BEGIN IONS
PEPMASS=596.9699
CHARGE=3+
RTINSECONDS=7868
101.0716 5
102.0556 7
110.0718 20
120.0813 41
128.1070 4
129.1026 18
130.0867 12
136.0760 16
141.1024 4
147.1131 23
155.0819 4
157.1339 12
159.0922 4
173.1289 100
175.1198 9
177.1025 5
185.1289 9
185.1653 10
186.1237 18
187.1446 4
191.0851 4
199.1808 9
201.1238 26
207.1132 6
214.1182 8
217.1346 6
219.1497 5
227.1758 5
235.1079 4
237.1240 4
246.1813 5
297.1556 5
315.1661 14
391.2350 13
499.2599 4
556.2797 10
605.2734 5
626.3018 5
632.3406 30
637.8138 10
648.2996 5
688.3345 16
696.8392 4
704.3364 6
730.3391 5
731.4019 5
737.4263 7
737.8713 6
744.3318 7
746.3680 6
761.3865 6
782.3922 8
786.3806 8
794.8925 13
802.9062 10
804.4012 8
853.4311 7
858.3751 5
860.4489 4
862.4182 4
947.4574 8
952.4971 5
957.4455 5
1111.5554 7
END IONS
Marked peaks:
- y1, 147.1131
- y3, 391.2350
- y6, 632.3406
- y8, 860.4489
- y9 2+, 499.2599
- y11, 1111.5554
- y11 2+, 556.2797
- y12 2+, 637.8138
- y13 2+, 688.3345
- y14 2+, 737.8713
- y15 2+, 794.8925
- b2, 201.1238
- b3, 315.1661
- y1-H2O, 129.1026
- y1-NH3, 130.0867
- y15-NH3 2+, 786.3806
- b3-H2O, 297.1556
- a2, 173.1289
- int(PG), 155.0819
- int(NV-CO), 186.1237
- int(NV), 214.1182
- immonium H, 110.0718
- immonium F, 120.0813
- immonium Y, 136.0760
Interpretation: SLNVTYGGHQ[+0.9840]VPGSPFK (0.99)
Modified residues: deamidation on Q10
Elemental formula: C81H121N21O25
Calculated monoisotopic mass: 1787.8842 Da
Bond coverage: 10 of 16
Precursor neutral mass: 1787.888 Da
Residues the ladder does not order: S1-L2, Q10-V11, P12-S14, P15-F16

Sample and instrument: Species: Homo sapiens. Recorded for this sample: material: cells; extract: HLA class I bound peptides (immunoprecipitation); fraction: SCX fraction 2. Note that fragmentation was by HCD.